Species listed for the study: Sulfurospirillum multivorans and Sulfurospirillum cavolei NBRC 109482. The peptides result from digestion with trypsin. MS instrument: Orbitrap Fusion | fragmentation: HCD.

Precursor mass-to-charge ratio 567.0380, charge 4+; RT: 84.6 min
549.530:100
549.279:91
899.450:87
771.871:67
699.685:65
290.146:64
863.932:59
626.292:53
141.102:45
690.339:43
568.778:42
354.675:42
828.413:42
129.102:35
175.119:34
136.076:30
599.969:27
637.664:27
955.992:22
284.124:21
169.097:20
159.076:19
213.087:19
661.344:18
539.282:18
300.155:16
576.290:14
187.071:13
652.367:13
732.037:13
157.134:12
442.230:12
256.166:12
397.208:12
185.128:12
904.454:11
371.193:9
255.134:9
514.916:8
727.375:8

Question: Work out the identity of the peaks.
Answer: y1 (175.119), y2 (290.146), y5^2 (354.675), y8^2 (568.778), y9^2 (626.292), y10^2 (690.339), y11^2 (771.871), y11^3 (514.916), y12^2 (828.413), y13^2 (863.932), y13^3 (576.290), y14^2 (899.450), y14^3 (599.969), y15^2 (955.992), y15^3 (637.664), y16^3 (661.344), y17^3 (699.685), y18^3 (732.037), y18^4 (549.279), b2 (169.097), b3 (284.124), b6 (539.282), a2 (141.102), internal AI-28 (157.134), internal N(deam)A-28 (159.076), internal AI (185.128), internal N(deam)A (187.071), internal PN(deam) (213.087), internal AIA (256.166), internal N(deam)AI (300.155), internal N(deam)AIA (371.193), internal PN(deam)AI (397.208), immonium Y (136.076), y18^4 M+1 (549.530)

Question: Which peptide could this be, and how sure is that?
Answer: APN(deam)AIAALYKDWIEFRDDR
Conf.: 98%